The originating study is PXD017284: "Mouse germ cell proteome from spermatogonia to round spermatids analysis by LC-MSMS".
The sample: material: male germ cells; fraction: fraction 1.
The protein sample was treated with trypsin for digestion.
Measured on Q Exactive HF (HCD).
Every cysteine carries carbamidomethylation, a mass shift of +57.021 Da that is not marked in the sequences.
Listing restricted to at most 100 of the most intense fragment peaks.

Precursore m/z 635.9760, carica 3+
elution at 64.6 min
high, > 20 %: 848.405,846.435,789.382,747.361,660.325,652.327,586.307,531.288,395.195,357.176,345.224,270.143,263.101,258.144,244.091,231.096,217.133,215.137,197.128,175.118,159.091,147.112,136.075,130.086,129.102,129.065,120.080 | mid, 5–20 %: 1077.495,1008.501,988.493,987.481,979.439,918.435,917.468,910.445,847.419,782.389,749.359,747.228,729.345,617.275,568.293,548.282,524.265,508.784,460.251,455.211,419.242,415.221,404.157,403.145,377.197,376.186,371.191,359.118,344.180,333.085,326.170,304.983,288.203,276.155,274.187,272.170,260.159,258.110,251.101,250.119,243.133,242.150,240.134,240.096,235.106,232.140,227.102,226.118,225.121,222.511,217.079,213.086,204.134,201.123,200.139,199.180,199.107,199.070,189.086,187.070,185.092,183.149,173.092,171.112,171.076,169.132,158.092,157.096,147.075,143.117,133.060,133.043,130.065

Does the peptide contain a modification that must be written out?
No modifications to list.

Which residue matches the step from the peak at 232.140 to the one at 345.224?
A difference of 113.084 is observed; it matches leucine or isoleucine (L/I), residue mass 113.084.

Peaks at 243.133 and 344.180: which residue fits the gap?
A difference of 101.047 is observed; it matches threonine (T), residue mass 101.048.

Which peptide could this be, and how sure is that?
* EITELATCAAVSEADIGR 99%

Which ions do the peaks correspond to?
133.043 = immonium C(cam), 158.092 = y1-NH3, 175.118 = y1, 215.137 = a2, 225.121 = b2-H2O, 232.140 = y2, 240.134 = int(AVS-H2O), 242.150 = int(AAV), 243.133 = b2, 258.144 = int(AVS), 326.170 = b3-H2O, 344.180 = b3, 345.224 = y3, 357.176 = int(ADIG), 403.145 = int(SEAD), 404.157 = int(ATCA), 455.211 = b4-H2O, 460.251 = y4, 531.288 = y5, 568.293 = b5-H2O, 586.307 = b5, 660.325 = y6, 729.345 = y7-H2O, 747.361 = y7, 846.435 = y8, 917.468 = y9, 988.493 = y10

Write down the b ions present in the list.
b2, b3 and b5.

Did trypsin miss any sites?
Count: 0.

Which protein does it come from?
Protein SON (Son, Q9QX47), residues 1603 to 1620.